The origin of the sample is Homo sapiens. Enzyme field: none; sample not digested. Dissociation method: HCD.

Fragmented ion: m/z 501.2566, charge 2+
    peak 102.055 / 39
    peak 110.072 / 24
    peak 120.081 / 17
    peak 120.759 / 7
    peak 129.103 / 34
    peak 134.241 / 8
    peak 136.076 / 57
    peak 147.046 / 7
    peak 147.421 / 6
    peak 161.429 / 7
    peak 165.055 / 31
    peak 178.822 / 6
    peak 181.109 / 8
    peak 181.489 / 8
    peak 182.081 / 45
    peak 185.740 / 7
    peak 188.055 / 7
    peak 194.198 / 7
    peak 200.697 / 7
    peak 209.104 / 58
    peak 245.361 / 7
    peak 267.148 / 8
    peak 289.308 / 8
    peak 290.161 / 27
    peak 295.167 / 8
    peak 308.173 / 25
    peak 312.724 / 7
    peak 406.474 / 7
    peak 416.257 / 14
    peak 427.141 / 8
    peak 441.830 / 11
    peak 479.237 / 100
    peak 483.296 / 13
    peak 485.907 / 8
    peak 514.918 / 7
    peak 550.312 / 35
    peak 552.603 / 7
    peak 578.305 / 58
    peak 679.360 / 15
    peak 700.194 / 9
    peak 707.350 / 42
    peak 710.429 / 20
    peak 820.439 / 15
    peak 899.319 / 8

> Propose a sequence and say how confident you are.
HAVGNVELY
Estimated probability: 0.99

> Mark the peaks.
102.055 = immonium E, 110.072 = immonium H, 136.076 = immonium Y, 181.109 = a2+, 182.081 = y1+, 209.104 = b2+, 290.161 = b3-H2O+, 295.167 = y2+, 308.173 = b3+, 479.237 = b5+, 550.312 = a6+, 578.305 = b6+, 707.350 = b7+, 820.439 = b8+

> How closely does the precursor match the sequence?
The computed m/z is 501.2562; the error is therefore +0.9 ppm.